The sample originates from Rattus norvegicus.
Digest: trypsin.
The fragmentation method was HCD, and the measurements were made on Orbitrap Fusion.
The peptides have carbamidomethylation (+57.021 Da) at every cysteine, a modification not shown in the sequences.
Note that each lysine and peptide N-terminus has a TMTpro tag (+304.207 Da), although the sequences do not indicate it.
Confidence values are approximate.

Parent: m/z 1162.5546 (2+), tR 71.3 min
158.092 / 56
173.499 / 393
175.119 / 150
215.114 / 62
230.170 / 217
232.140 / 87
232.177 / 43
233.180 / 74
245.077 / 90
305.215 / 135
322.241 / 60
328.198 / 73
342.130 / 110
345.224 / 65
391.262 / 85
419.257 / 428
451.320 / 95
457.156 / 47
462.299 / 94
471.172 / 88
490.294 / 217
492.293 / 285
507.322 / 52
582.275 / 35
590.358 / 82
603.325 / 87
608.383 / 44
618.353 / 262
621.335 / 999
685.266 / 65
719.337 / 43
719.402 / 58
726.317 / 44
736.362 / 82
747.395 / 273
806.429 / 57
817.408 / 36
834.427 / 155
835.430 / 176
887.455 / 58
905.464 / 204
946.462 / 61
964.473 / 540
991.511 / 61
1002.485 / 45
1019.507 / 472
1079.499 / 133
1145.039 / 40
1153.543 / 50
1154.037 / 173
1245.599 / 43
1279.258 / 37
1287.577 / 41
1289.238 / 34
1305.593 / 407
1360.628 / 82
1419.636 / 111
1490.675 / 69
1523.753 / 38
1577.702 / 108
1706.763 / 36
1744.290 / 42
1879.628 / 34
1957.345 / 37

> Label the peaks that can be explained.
{"y5+": 621.335, "y8+": 964.473, "b7+": 1019.507, "b1+": 419.257, "y11+": 1305.593, "y4+": 492.293, "b4+": 747.395, "b3+": 618.353, "b2+": 490.294, "b6+": 905.464, "y7+": 835.430, "prec-NH3++": 1154.037, "b5+": 834.427, "y1+": 175.119, "cleaved tag": 305.215, "y9+": 1079.499, "y12+": 1419.636, "int. PED": 342.130, "y14+": 1577.702, "a2+": 462.299, "int. ED": 245.077, "int. PEDE": 471.172, "y5-H2O+": 603.325, "y2+": 232.140, "a1+": 391.262, "a3+": 590.358, "y6+": 736.362, "b10+": 1360.628, "y3-NH3+": 328.198, "y13+": 1490.675, "int. PEDEVD": 685.266, "y3+": 345.224, "y2-NH3+": 215.114, "a7+": 991.511, "y8-H2O+": 946.462, "a4+": 719.402, "b6-H2O+": 887.455, "a5+": 806.429, "y1-NH3+": 158.092, "prec-H2O++": 1153.543, "b7-NH3+": 1002.485, "y6-NH3+": 719.337, "b9+": 1245.599, "y11-H2O+": 1287.577, "b5-NH3+": 817.408, "y15+": 1706.763}

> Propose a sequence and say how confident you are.
NAQESANPEDEVDEFLGR 0.99

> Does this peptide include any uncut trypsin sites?
Missed cleavages: none.

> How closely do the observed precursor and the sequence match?
The computed m/z is 1162.5517; the error is therefore +2.5 ppm.